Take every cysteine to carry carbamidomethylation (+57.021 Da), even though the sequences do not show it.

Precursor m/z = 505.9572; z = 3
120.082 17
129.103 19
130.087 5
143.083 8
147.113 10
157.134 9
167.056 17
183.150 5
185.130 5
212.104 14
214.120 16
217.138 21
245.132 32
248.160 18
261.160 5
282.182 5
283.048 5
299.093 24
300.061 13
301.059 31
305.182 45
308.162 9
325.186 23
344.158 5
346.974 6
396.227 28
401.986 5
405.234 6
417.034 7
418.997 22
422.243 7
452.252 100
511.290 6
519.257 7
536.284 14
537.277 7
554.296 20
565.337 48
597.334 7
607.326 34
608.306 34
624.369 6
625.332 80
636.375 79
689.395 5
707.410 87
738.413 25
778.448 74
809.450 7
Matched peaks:
* 120.08 = immonium F
* 129.10 = y1-H2O
* 130.09 = y1-NH3
* 143.08 = AA internal
* 147.11 = y1
* 157.13 = LA-CO internal
* 185.13 = LA internal
* 212.10 = b2
* 214.12 = AAA internal
* 248.16 = y2
* 261.16 = IF internal
* 282.18 = PLA internal
* 305.18 = y3
* 308.16 = b3-NH3
* 325.19 = b3
* 396.23 = b4
* 452.25 = y4
* 511.29 = PLATGA internal
* 536.28 = b6-H2O
* 554.30 = b6
* 565.34 = y5
* 597.33 = a7
* 607.33 = b7-H2O
* 608.31 = b7-NH3
* 625.33 = b7
* 636.38 = y6
* 689.40 = y7-H2O
* 707.41 = y7
* 738.41 = b8
* 778.45 = y8
* 809.45 = b9
Proposed peptides:
1. NPLATGAIAAAIFGTK: 98%
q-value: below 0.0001 | Protein's organism: Brucella abortus | Order taken from the database: N1-P2, T5-G6

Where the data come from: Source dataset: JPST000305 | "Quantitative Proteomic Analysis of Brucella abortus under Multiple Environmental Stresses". The sample is from Brucella abortus. Conditions of this sample: strain: 104-M; material: cells. Digestion enzyme: trypsin. Spectrometer: Q Exactive.